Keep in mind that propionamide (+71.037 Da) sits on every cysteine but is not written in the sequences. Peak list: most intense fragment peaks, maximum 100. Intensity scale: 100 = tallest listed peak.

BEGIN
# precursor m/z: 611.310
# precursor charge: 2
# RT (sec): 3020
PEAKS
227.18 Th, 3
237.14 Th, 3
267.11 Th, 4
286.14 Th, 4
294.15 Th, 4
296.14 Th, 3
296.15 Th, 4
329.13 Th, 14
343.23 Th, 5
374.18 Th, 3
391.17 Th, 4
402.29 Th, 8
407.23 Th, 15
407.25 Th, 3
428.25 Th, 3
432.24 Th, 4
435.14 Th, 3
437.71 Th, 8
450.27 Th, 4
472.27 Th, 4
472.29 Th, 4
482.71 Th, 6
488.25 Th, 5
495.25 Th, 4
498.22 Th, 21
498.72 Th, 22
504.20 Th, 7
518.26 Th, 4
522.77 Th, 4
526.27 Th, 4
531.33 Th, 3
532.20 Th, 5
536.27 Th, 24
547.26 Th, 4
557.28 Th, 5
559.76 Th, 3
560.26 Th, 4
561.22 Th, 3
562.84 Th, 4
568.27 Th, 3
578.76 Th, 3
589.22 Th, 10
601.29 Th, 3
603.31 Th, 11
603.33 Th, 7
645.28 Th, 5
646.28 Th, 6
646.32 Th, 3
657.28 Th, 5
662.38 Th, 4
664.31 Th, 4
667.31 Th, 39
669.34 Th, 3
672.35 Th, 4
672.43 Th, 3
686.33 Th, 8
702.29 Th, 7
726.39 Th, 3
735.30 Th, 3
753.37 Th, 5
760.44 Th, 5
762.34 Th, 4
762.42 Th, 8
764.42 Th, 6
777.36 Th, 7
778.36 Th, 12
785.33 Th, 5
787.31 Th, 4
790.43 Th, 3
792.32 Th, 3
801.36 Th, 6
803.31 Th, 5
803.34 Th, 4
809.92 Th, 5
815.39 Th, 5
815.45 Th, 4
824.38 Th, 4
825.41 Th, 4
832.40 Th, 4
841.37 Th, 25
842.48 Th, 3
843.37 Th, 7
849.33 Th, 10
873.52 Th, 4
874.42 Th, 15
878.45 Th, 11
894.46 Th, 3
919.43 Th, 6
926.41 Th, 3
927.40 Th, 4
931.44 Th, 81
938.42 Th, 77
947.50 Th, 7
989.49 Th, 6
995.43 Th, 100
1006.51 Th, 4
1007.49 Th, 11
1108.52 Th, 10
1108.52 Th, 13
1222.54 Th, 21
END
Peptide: LLGPCMEIM(ox)K (0.99)
Elemental formula: C52H92N12O15S3
Matched intensity: 54%
Protein: cAMP-dependent protein kinase type II-beta regulatory subunit (PRKAR2B, P31323)
Position in protein: 384-393
Organism: Homo sapiens
Measured neutral mass: 1220.605 Da
Peak labels: {"294.15": "y(2)", "407.23": "y(3)", "536.27": "y(4)", "667.31": "y(5)", "841.37": "y(6)", "938.42": "y(7)", "995.43": "y(8)", "498.22": "y(8)++", "1108.52": "y(9)", "686.33": "b(6)", "815.39": "b(7)", "343.23": "y(3)-CH4SO", "518.26": "y(4)-H2O", "777.36": "y(6)-CH4SO", "874.42": "y(7)-CH4SO", "931.44": "y(8)-CH4SO", "329.13": "int GPC", "435.14": "int CME", "645.28": "int PCMEI", "498.72": "y(8)++ isotope"}

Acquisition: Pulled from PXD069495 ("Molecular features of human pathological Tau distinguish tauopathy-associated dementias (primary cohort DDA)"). This sample is of Homo sapiens origin. Experimental condition: material: cerebral cortex; clinical group: chronic traumatic encephalopathy; extract: sarkosyl-insoluble fraction. Digestion of the proteins employed trypsin. The data come from timsTOF Pro.